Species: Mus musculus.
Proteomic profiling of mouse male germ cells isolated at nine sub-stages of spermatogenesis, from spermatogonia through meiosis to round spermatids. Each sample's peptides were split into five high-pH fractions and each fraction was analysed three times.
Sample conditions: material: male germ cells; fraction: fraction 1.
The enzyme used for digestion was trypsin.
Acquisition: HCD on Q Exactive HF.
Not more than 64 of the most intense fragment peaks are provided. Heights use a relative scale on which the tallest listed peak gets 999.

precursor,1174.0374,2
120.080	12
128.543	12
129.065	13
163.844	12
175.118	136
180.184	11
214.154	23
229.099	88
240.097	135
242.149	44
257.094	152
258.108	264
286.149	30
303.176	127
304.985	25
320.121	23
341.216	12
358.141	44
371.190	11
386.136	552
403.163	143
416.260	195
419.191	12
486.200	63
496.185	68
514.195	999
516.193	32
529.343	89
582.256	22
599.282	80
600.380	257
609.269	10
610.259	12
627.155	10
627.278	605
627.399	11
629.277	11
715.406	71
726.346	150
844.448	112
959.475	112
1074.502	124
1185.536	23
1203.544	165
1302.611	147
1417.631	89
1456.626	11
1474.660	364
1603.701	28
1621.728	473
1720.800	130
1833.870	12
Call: C(+39.99)LEQLVFGDVEDDEDALLQR (0.75)
Interpreted peaks:
- 175.118: y1
- 303.176: y2
- 416.260: y3
- 529.343: y4
- 600.380: y5
- 715.406: y6
- 844.448: y7
- 959.475: y8
- 1074.502: y9
- 1203.544: y10
- 1302.611: y11
- 1417.631: y12
- 1474.660: y13
- 1621.728: y14
- 1720.800: y15
- 1833.870: y16
- 257.094: b2
- 386.136: b3
- 514.195: b4
- 627.278: b5
- 726.346: b6
- 286.149: y2-NH3
- 1185.536: y10-H2O
- 496.185: b4-H2O
- 609.269: b5-H2O
- 229.099: a2
- 358.141: a3
- 486.200: a4
- 599.282: a5
- 214.154: int QL-CO
- 240.097: int EQ-H2O
- 242.149: int QL
- 258.108: int EQ
- 320.121: int FGD
- 341.216: int QLV
- 371.190: int LEQ
- 419.191: int VFGD
- 120.080: imm. F